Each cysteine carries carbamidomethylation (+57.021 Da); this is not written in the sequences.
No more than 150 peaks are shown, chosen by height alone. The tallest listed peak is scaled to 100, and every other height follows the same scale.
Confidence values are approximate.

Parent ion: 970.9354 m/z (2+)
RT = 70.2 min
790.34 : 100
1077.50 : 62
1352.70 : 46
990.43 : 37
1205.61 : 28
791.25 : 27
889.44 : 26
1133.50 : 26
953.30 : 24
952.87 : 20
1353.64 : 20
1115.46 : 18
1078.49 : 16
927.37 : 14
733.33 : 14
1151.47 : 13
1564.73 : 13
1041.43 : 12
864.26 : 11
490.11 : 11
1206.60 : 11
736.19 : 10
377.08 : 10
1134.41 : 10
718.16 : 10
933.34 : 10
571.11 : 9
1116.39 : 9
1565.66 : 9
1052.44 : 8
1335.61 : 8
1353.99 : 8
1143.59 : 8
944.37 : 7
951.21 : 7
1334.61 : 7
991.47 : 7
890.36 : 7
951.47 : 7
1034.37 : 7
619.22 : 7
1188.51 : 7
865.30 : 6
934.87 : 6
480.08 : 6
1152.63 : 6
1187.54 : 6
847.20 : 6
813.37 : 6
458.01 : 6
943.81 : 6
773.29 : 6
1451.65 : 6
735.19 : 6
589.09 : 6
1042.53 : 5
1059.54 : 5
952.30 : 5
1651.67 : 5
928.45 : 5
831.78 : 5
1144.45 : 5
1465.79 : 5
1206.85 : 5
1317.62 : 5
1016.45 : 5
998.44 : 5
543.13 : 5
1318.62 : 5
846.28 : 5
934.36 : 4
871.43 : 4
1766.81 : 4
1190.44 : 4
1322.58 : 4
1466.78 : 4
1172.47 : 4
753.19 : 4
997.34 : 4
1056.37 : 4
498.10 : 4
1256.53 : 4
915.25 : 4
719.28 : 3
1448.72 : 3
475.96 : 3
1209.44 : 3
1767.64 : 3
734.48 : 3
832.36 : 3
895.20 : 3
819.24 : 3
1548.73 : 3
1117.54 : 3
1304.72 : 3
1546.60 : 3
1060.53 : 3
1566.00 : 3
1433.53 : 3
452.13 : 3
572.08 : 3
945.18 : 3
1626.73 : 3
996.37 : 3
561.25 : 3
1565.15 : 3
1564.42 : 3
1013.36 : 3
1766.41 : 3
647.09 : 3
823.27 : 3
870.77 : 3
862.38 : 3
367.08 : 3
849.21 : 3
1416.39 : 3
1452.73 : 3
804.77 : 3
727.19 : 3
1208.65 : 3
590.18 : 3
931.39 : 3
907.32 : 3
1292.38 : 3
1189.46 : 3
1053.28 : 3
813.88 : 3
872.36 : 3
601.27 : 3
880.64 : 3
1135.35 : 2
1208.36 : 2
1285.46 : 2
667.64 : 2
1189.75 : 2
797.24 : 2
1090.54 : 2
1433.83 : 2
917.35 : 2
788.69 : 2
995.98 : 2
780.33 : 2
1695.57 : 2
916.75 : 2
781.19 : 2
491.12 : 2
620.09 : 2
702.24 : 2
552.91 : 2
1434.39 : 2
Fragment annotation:
377.08: y(3) +SDR
490.11: y(4) +L
619.22: y(5) +E
733.33: y(6) +N
790.34: y(7) +G
889.44: y(8) +V
990.43: y(9) +T
1077.50: y(10) +S
1205.61: y(11) +Q
1352.70: y(12) +F
1465.79: y(13) +I
589.09: b(5)
736.19: b(6) +F
864.26: b(7) +Q
951.47: b(8) +S
1052.44: b(9) +T
1151.47: b(10) +V
1208.36: b(11) +G
1322.58: b(12) +N
1451.65: b(13) +E
1564.73: b(14) +L
1651.67: b(15) +S
1766.81: b(16) +D
601.27: y(5)-H2O
773.29: y(7)-NH3
1059.54: y(10)-H2O
1187.54: y(11)-H2O
1334.61: y(12)-H2O
1335.61: y(12)-NH3
458.01: b(4)-H2O
571.11: b(5)-H2O
718.16: b(6)-H2O
846.28: b(7)-H2O
847.20: b(7)-NH3
933.34: b(8)-H2O
1034.37: b(9)-H2O
1133.50: b(10)-H2O
1190.44: b(11)-H2O
1433.53: b(13)-H2O
1546.60: b(14)-H2O
561.25: a(5)
491.12: y(4) isotope
572.08: b(5)-H2O isotope
590.18: b(5) isotope
620.09: y(5) isotope
719.28: b(6)-H2O isotope
734.48: y(6) isotope
791.25: y(7) isotope
865.30: b(7) isotope
890.36: y(8) isotope
952.30: b(8) isotope
991.47: y(9) isotope
1053.28: b(9) isotope
1078.49: y(10) isotope
1152.63: b(10) isotope
1206.60: y(11) isotope
1353.64: y(12) isotope
1452.73: b(13) isotope
1466.78: y(13) isotope
1767.64: b(16) isotope
Candidates: {"EADCIFQSTVGNELSDR": "very strong, 99%"}
Molecular formula: C79H125N23O32S
Intensity explained: 63%
Cleavages seen: 13 of 16
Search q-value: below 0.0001

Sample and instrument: The sample was obtained from Rhizobium cf. leguminosarum. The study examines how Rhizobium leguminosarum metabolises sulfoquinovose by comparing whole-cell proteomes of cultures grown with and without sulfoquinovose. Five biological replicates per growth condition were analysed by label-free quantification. Sample conditions: material: whole cell lysate; treatment: sulfoquinovose. Proteolytic enzyme: trypsin. Measured on LTQ Orbitrap Elite (CID). Expect fragment mass errors of up to 0.5 m/z.